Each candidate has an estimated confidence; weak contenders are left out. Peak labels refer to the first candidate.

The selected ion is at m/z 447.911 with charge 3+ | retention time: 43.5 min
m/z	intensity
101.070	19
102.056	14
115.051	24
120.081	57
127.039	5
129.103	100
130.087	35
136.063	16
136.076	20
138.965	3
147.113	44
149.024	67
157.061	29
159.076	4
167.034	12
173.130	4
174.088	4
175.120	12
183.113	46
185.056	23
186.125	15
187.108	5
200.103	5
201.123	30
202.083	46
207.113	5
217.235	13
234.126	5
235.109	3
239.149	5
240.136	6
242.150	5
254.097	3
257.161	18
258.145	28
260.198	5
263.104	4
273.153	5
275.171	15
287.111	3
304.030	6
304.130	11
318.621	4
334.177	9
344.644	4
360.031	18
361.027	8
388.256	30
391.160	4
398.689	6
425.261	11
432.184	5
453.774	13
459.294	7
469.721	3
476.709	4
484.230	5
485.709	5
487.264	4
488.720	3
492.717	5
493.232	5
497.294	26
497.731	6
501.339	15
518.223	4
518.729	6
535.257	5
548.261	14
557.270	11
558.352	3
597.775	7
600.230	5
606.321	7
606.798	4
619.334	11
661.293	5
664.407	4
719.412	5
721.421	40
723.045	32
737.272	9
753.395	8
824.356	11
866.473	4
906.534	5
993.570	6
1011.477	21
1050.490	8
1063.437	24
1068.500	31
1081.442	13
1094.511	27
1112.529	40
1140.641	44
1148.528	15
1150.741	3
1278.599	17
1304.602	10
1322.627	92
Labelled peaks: 147.11 y1; 275.17 y2; 388.26 y3; 501.34 y4; 664.41 y5; 721.42 y6; 425.26 y7^2; 906.53 y8; 453.77 y8^2; 993.57 y9; 497.29 y9^2; 1140.64 y10; 202.08 b2; 129.10 y1-H2O; 130.09 y1-NH3; 257.16 y2-H2O; 258.15 y2-NH3; 619.33 y11-NH3^2; 185.06 b2-NH3; 661.29 b7-NH3; 824.36 b8-NH3; 174.09 a2; 273.15 internal-SGK; 334.18 internal-GYI; 101.07 Q immonium; 120.08 F immonium; 136.08 Y immonium
Leading candidate: SNFSGKGYIIQK
Reliability: 0.99
PTMs: none | Monoisotopic mass: 1340.7089 Da | Intensity explained: 42% | Cleavages seen: 10 of 11 | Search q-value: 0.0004 | Taxon: Homo sapiens | Observed mass: 1340.711 Da

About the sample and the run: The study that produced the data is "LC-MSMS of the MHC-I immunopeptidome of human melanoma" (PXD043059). The sample is from Homo sapiens. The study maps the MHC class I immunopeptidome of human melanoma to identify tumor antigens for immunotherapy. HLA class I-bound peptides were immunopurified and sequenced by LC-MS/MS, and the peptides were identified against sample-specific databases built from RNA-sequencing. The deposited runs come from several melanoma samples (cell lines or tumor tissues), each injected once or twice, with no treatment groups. Experimental condition: extract: MHC class I immunoprecipitated peptides. The analysis was done without digesting the sample with a protease. The experiment used orbitrap as its mass spectrometer.